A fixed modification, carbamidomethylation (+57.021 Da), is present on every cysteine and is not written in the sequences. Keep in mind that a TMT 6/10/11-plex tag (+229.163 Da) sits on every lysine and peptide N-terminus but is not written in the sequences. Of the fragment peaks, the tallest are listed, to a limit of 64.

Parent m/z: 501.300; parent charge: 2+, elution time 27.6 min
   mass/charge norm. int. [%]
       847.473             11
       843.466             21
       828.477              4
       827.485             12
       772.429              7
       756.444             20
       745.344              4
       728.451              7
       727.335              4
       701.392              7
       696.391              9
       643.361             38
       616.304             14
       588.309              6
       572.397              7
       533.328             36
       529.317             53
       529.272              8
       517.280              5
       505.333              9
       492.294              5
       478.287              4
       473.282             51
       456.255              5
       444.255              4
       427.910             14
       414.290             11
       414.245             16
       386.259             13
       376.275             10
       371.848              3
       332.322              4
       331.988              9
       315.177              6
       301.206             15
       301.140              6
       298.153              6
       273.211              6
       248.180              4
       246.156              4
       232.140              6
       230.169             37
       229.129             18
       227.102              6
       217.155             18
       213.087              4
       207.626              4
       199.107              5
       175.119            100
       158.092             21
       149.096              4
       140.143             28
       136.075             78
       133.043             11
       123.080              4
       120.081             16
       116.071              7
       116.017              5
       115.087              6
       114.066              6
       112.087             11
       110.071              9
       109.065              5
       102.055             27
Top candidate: ALDNLAR, probability 0.99
Elemental formula: C40[13C]4H77N12[15N]O13
Monoisotopic mass: 1000.5868 Da
Share of listed intensity explained: 47%
Backbone bonds with an ion: 6 of 6
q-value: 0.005
Neutral mass: 1000.585 Da
Residues whose order the peaks leave open: none
Assigned peaks:
ion	m/z
immonium R-NH3	112.09
y1-NH3	158.09
y1	175.12
y2-NH3	229.13
intact tag	230.17
y2	246.16
a1	273.21
b1	301.21
b2	414.29
y4-NH3	456.26
y4	473.28
p-H2O²⁺	492.29
b3	529.32
y5	588.31
b4	643.36
y6	701.39
a5	728.45
b5	756.44
b6	827.49

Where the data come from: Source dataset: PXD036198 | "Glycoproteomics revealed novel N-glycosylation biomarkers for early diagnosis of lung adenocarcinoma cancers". Species of origin: Homo sapiens. Recorded for this sample: material: blood plasma; extract: HILIC-enriched N-glycopeptides, deglycosylated with PNGase F; mixed groups: stage I lung adenocarcinoma and healthy controls. The proteins were cleaved with trypsin. Spectra were acquired by HCD fragmentation; the instrument was Q Exactive HF.